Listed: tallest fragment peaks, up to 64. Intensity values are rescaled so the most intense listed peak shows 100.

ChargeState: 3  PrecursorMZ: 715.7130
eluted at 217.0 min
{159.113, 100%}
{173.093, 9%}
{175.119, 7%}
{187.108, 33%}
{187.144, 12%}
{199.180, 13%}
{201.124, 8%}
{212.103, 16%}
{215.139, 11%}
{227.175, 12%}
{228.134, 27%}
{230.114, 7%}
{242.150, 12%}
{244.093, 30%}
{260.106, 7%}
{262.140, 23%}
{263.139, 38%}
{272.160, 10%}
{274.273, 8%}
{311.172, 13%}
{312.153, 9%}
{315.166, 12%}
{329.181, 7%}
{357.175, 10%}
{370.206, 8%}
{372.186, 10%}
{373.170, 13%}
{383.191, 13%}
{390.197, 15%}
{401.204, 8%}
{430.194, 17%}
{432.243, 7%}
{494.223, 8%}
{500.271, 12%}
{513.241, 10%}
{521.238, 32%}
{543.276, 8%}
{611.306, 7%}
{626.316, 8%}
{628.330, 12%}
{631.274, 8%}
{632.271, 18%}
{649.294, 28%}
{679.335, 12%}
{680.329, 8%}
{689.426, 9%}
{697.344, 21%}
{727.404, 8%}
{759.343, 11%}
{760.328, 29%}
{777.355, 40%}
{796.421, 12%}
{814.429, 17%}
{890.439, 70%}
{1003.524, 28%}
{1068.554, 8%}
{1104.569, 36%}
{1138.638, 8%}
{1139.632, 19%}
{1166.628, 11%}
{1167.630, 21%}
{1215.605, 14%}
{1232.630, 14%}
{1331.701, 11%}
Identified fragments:
y2: 262.14
y3: 390.20
y4: 521.24
y5: 649.29
y6: 777.36
y7: 890.44
y8: 1003.52
y9: 1104.57
y10: 1232.63
y11: 1331.70
b2: 187.11
b3: 315.17
b4: 430.19
b5: 543.28
b8: 814.43
y3-18: 372.19
y3-17: 373.17
y5-17: 632.27
y6-18: 759.34
y6-17: 760.33
y10-17: 1215.61
b6-18: 626.32
b8-18: 796.42
a2: 159.11
TA internal: 173.09
LT-28 internal: 187.14
LL-28 internal: 199.18
QT-18 internal: 212.10
LT internal: 215.14
LL internal: 227.18
VQ internal: 228.13
QT internal: 230.11
LQ internal: 242.15
QD internal: 244.09
QM internal: 260.11
TAV internal: 272.16
VQT-18 internal: 311.17
VQT internal: 329.18
QDL internal: 357.18
LQQ internal: 370.21
DLTA internal: 401.20
ID: SVQDLTAVVQTLLQQMQDK [secure, 99%]
Mods: none | Calculated mass: 2144.1147 Da | Error: +1.1 ppm | Matched intensity: 75% | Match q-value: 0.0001 | Order taken from the database: S1-V2, T6-V8, D18-K19

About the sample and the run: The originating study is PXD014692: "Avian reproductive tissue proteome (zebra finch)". Sample from Taeniopygia guttata. Sample details: run type: fraction series; extract: RIPA buffer protein extract, SDS-PAGE in-gel tryptic digest. Protein digestion was performed with trypsin. Data were collected with HCD fragmentation on Q Exactive.